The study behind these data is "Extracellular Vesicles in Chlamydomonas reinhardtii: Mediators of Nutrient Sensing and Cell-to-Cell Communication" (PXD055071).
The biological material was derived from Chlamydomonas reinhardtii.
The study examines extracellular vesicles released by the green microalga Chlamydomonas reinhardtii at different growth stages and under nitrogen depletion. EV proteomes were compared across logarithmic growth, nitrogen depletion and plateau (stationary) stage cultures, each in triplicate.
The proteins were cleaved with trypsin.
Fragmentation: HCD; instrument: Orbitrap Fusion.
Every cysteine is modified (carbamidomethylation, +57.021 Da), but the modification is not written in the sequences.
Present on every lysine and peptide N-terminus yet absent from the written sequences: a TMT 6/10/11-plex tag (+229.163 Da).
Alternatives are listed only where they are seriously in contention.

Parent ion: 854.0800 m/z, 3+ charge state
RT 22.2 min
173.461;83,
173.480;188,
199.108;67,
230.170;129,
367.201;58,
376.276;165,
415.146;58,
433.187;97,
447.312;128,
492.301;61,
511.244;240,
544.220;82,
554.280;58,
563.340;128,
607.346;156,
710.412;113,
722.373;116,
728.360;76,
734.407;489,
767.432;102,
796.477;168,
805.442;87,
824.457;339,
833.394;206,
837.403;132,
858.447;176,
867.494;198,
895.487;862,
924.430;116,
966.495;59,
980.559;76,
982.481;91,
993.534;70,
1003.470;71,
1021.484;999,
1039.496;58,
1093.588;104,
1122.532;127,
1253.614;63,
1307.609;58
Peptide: VYAFGGAPTCGQTPSDDCAK
Estimated confidence: 99%
Lower-ranked matches: none in contention
PTMs: only the fixed ones
Chemical formula: C104[13C]8H172N26[15N]2O36S2
Error: +1.6 ppm
Explained intensity: 69%
Bond coverage: 16 of 19
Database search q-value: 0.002
Order not fixed by the main ion series: V1-Y2, P8-T9, G11-Q12
Peak labels:
mz,ion
199.108,internal PT
230.170,tag ion
376.276,y1
415.146,internal PSDD
447.312,y2
492.301,b2
511.244,y7++
544.220,internal PTCGQ
563.340,b3
607.346,y3
710.412,b4
722.373,y4
767.432,b5
824.457,b6
837.403,y5
867.494,a7
895.487,b7
924.430,y6
1003.470,y7-H2O
1021.484,y7
1093.588,b9
1122.532,y8
1253.614,b10
1307.609,y10